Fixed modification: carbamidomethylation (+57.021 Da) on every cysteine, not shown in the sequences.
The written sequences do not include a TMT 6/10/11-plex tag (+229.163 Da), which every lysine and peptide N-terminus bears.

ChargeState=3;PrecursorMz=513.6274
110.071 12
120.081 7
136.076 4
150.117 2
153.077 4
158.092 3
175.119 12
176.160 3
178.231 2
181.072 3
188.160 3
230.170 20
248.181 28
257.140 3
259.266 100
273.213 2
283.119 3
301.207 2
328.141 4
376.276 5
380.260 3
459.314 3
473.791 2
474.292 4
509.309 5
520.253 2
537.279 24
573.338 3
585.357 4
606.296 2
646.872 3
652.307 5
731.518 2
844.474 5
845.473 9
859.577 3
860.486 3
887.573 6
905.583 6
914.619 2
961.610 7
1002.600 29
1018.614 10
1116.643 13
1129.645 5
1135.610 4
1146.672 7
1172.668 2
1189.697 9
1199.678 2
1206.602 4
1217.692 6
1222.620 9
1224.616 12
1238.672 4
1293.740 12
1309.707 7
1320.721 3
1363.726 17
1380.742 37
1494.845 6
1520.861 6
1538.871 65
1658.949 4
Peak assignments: y1 +R (175.119), y4 +NTF (537.279), y5 +N(deam) (652.307), y8 +TKQ (1238.672), b1 +A (301.207), b3++ +TK (380.260), b4 +Q (887.573), b5 +N(deam) (1002.600), b6 +N (1116.643), b7 +T (1217.692), y1-NH3 (158.092), y4-NH3 (520.253), b7-H2O (1199.678), a1 (273.213), a3 (731.518), a4 (859.577), a7 (1189.697), parent (1538.871), F immonium (120.081), intact tag (230.170)
First choice: ATKQN(deam)NTFR (high)
PTMs: deamidation on N5
Precursor mass error: -1.0 ppm
Bond coverage: 7 of 8
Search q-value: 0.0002
Species: Bacillus subtilis

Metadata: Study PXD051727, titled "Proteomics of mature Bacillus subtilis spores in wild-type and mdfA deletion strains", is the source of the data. The origin of the sample is Bacillus subtilis PY79. The digesting enzyme was trypsin. Tandem mass spectra were obtained on Orbitrap Fusion.